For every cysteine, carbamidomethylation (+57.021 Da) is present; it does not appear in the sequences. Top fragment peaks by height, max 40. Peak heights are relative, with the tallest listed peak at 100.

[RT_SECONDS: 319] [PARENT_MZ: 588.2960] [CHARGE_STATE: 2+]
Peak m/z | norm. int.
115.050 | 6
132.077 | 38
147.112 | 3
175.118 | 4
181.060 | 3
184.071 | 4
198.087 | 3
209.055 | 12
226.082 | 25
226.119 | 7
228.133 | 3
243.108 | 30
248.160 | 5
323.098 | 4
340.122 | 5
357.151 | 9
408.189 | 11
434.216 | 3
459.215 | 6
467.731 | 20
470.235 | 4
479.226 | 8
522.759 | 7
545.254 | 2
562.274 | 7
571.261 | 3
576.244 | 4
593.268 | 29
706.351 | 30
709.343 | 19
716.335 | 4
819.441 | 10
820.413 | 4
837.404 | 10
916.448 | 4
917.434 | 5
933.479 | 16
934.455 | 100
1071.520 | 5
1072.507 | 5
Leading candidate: NQNLINACTK, favoured; NQNIINACTK, outside chance
The sequence fits with Ile and with Leu.
Precursor neutral mass: 1174.577 Da
Ions assigned for the first candidate:
243.108 → b(2)
706.351 → y(6)
593.268 → y(5)
226.082 → b(2)-NH3
933.479 → y(8)
408.189 → y(3)
819.441 → y(7)
357.151 → b(3)
479.226 → y(4)
522.759 → y(9)-NH3²⁺
340.122 → b(3)-NH3
248.160 → y(2)
470.235 → b(4)
916.448 → y(8)-NH3
576.244 → y(5)-NH3
147.112 → y(1)
228.133 → internal NL

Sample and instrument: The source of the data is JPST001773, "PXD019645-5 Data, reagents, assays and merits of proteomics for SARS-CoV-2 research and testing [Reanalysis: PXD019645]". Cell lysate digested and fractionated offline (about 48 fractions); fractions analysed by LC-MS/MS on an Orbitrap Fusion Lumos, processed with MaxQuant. Peptides were generated by digestion with trypsin. The spectra were recorded on Orbitrap Fusion Lumos.